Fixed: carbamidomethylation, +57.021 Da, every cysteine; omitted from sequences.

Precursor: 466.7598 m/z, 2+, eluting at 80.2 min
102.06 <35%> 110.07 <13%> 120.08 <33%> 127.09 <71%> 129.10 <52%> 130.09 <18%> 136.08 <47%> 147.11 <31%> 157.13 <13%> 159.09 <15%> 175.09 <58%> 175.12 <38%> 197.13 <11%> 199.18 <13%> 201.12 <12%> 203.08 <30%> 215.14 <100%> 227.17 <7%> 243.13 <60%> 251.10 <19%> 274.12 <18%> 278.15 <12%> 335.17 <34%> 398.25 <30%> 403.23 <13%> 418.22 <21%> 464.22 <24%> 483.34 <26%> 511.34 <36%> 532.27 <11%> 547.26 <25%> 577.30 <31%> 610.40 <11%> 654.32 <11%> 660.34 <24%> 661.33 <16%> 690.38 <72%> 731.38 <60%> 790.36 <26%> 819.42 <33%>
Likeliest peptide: LEIIEGMK
Estimated confidence: 99%
Precursor error: +0.2 ppm
Matched intensity: 42%
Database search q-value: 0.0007
Protein: 60 kDa heat shock protein, mitochondrial (HSPD1, P10809)
Position in protein: 211-218
Precursor neutral mass: 931.505 Da
Cleavage: one end was not made by the enzyme
Stretches of unproven order: none
Annotation: imm E (102.06) | y1-H2O (129.10) | y1-NH3 (130.09) | y1 (147.11) | a2 (215.14) | b2 (243.13) | y2 (278.15) | y3 (335.17) | y4 (464.22) | y5 (577.30) | y6 (690.38) | y7 (819.42)

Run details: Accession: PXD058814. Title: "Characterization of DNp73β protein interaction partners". Sample organism: Homo sapiens. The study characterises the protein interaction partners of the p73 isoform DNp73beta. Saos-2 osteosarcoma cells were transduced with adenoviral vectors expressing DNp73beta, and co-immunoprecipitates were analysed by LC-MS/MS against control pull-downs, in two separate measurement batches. Conditions of this sample: strain: Saos-2; material: cells; genotype: adenoviral overexpression of DNp73beta; extract: co-immunoprecipitate. Proteolysis was carried out with trypsin. Mass spectrometer Q Exactive HF, fragmentation HCD.